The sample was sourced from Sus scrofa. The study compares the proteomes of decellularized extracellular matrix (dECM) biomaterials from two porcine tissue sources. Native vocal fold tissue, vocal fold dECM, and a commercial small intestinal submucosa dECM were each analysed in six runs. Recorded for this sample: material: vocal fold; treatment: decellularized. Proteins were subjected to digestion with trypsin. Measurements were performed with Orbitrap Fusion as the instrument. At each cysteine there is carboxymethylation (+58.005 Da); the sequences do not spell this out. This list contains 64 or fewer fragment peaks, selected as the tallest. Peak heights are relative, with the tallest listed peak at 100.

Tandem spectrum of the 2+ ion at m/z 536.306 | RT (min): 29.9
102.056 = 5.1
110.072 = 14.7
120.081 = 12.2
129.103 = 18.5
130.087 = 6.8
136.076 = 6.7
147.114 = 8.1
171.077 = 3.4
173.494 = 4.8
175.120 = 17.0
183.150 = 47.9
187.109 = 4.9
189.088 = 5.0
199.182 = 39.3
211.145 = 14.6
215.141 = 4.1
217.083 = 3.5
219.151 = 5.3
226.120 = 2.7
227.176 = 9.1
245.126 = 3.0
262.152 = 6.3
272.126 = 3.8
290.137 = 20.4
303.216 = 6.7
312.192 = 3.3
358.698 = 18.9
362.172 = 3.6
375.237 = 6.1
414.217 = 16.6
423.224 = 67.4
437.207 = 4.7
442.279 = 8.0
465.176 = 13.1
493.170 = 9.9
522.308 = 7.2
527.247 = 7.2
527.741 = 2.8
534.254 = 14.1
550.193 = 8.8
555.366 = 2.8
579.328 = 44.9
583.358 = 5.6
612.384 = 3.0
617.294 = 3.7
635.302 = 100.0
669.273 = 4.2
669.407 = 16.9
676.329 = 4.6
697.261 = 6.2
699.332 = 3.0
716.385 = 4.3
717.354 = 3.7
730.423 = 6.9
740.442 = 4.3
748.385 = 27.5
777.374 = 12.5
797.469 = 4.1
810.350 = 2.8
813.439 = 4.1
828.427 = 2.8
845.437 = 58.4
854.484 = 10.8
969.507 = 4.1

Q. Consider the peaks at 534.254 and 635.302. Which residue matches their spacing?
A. Gap 101.048: threonine (T), residue mass 101.048.

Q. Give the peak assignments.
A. y1 at 147.114, y5 at 534.254, y6 at 635.302, y7 at 748.385, y8 at 845.437, y8 2+ at 423.224, b2 at 227.176, y1-H2O at 129.103, y1-NH3 at 130.087, y6-H2O at 617.294, y8-H2O 2+ at 414.217, a2 at 199.182, internal-LP-CO at 183.150, internal-SE-CO at 189.088, internal-LP at 211.145, internal-IT at 215.141, internal-SE at 217.083, internal-PIT at 312.192, immonium E at 102.056

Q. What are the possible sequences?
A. LLPITGNSEK
Reliability: 99%

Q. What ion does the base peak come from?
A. m/z 635.302: y6, the last 6 residues (TGNSEK), charge 1+.